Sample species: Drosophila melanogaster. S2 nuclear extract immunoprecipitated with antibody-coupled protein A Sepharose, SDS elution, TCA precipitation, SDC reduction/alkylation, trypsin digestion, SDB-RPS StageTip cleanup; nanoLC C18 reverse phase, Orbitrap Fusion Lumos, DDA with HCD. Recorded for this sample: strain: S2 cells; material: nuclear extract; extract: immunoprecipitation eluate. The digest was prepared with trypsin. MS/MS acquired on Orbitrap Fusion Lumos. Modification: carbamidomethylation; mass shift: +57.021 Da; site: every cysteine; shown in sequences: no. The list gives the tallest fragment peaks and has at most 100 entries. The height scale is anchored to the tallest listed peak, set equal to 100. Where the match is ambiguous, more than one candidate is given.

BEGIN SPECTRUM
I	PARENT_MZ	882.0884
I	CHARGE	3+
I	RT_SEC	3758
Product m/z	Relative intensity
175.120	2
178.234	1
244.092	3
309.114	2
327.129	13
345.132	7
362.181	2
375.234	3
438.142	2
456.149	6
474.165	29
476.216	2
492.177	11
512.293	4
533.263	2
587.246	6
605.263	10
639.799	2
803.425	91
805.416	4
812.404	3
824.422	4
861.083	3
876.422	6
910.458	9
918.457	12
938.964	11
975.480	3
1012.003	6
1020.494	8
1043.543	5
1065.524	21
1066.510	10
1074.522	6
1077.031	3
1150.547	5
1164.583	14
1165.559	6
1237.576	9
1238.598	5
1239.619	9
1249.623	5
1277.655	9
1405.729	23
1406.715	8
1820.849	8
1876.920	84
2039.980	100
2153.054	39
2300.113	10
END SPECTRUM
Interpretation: [Acetyl]-SGGTM[Oxidation]LYGGDEIGALVFDPGHHSLR
Chance of being right: 99%
Modified residues: acetylation on the N-terminus and oxidation on M5 | Elemental formula: C115H174N32O38S | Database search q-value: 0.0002 | Observed mass: 2643.243 Da | Order not shown by the fragments: S1-G3, G9-D10, E11-I12, G13-A14, P19-H21, S23-L24
Explained peaks:
175.12	y1
244.09	b3
327.13	b4-18
375.23	y3
474.17	b5-18
492.18	b5
512.29	y4
533.26	y9^2
587.25	b6-18
605.26	b6
803.43	y7
824.42	y15^2
876.42	parent-17^3
910.46	y17^2
918.46	y8
938.96	y18^2
1012.00	y19-17^2
1020.49	y19^2
1065.52	y9
1077.03	y20^2
1150.55	y21^2
1164.58	y10
1277.66	y11
1405.73	y13
1876.92	y18
2039.98	y19
2153.05	y20
2300.11	y21